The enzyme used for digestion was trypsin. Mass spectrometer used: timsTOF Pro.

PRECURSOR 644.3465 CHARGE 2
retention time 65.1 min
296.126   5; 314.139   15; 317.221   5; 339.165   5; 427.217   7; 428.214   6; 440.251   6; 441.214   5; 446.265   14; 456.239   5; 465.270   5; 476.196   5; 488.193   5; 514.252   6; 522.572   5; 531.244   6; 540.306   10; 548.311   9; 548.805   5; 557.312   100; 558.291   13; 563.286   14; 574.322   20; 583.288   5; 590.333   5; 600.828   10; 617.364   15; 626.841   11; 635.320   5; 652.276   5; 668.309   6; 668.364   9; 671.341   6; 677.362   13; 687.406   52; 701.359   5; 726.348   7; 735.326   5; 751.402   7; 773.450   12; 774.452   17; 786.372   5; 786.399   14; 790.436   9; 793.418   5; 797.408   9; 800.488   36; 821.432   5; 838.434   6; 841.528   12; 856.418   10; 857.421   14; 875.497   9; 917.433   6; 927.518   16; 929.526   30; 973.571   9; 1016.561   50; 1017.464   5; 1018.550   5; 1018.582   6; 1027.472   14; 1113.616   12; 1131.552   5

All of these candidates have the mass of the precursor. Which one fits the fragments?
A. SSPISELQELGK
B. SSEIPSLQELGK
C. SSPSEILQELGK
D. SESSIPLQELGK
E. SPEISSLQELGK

Select C (SSPSEILQELGK). For the b and y ions, the match counts are 8 for A, 8 for B, 12 for C, 5 for D and 8 for E.

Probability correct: 99%
Peak annotations: y3 (317.22); int(PSEI) (427.22); int(QELG) (428.21); y4 (446.27); y8²⁺ (465.27); b5 (488.19); int(PSEIL) (540.31); y10-H2O²⁺ (548.31); y10-NH3²⁺ (548.81); y10²⁺ (557.31); y5 (574.32); y11²⁺ (600.83); int(PSEILQ) (668.36); y6 (687.41); y7 (800.49); y8 (929.53); y9 (1016.56); y10 (1113.62)